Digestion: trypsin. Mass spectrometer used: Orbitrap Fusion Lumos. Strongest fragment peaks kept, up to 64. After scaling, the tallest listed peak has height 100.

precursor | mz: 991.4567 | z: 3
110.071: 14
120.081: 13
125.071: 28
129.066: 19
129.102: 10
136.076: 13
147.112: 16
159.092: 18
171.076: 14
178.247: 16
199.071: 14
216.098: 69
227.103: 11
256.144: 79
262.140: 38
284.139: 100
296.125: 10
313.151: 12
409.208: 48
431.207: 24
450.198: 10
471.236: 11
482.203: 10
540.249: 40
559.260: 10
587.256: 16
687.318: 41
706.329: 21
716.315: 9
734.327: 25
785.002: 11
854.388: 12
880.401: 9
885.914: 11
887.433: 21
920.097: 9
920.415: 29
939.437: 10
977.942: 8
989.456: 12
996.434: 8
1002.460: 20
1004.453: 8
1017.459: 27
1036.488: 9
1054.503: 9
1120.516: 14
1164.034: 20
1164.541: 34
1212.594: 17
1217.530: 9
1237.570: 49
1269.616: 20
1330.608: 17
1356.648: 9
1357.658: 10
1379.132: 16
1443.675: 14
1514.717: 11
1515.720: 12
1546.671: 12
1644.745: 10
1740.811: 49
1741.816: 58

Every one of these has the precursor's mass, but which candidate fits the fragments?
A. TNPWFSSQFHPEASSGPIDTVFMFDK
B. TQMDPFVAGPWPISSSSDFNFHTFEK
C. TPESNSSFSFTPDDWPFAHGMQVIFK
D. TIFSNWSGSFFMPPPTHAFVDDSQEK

It's A: TNPWFSSQFHPEASSGPIDTVFMFDK. b and y ions that find a matching peak: 21 for A, 1 for B, 1 for C and 2 for D.

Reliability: 99%
Fragment matches:
imm(H) 110.071
imm(F) 120.081
y(1)-H2O 129.102
y(1) 147.112
imm(W) 159.092
b(2)-NH3 199.071
b(2) 216.098
int. PE 227.103
int. PW-CO 256.144
y(2) 262.140
int. PW 284.139
b(3)-NH3 296.125
b(3) 313.151
y(3) 409.208
int. PWF 431.207
int. FSSQ 450.198
b(4)-NH3 482.203
y(4) 540.249
y(5) 687.318
y(7) 887.433
b(17)-H2O^2 920.415
y(17)^2 939.437
y(8) 1002.460
y(18)-NH3^2 1004.453
y(20)^2 1120.516
y(21)^2 1164.034
y(21)^2 isotope 1164.541
y(10) 1212.594
y(22)^2 1237.570
y(11) 1269.616
y(23)^2 1330.608
y(12) 1356.648
y(12) isotope 1357.658
y(24)^2 1379.132
y(13) 1443.675
y(14) 1514.717
y(14) isotope 1515.720
y(16) 1740.811
y(16) isotope 1741.816